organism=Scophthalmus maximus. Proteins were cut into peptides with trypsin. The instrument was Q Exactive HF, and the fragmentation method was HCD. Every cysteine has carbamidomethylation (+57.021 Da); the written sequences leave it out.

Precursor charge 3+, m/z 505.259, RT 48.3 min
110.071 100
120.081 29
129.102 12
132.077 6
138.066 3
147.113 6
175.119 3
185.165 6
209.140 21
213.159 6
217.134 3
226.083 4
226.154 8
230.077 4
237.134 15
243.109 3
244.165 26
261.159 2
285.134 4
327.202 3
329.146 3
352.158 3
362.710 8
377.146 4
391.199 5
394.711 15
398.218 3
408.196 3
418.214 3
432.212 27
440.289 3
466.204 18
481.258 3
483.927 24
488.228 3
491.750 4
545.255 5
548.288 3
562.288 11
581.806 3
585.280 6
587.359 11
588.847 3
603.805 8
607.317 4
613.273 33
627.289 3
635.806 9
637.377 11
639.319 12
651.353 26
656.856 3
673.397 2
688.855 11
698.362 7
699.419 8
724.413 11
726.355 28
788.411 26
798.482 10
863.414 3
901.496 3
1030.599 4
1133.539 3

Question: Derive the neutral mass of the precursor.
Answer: 1512.755 Da; that is (m/z − 1.00728) times 3.

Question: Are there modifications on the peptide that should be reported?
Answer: Yes, report oxidation on M10.

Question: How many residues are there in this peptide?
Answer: Its length is 12 residues.

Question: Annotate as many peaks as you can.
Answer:
- immonium H, 110.071
- immonium F, 120.081
- y1-H2O, 129.102
- y1, 147.113
- a2, 209.140
- y2-H2O, 226.154
- int(DN), 230.077
- b2, 237.134
- y2, 244.165
- int(FL), 261.159
- int(HF), 285.134
- y3-CH4SO, 327.202
- int(VDN), 329.146
- b3, 352.158
- y6-CH4SO²⁺, 362.710
- int(DNF), 377.146
- y3, 391.199
- y6²⁺, 394.711
- int(FLH), 398.218
- int(FLM(ox)), 408.196
- b7²⁺, 432.212
- y4-CH4SO, 440.289
- b4, 466.204
- parent-CH4SO³⁺, 483.927
- int(HFLM(ox)), 545.255
- b9²⁺, 562.288
- y9²⁺, 581.806
- a5, 585.280
- y10-CH4SO²⁺, 607.317
- b5, 613.273
- b10-NH3²⁺, 627.289
- b10²⁺, 635.806
- y10²⁺, 639.319
- y5, 651.353
- y11-CH4SO²⁺, 656.856
- y11²⁺, 688.855
- a6, 698.362
- y6-CH4SO, 724.413
- b6, 726.355
- y6, 788.411
- b7, 863.414
- y7, 901.496

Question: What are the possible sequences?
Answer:
- HVDNFLHFLM(ox)PK (99%)

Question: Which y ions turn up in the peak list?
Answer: y1, y2, y3, y5, y6, y7, y9, y10 and y11.

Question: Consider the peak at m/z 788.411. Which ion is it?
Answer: The peak at m/z 788.411 comes from y6, that is, the last 6 residues (HFLMPK), charge 1+.

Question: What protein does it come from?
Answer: Kynurenine 3-monooxygenase (LOC118284117, A0A8D3ARZ4), residues 409 to 420; it is shared, with other genes numbering 1.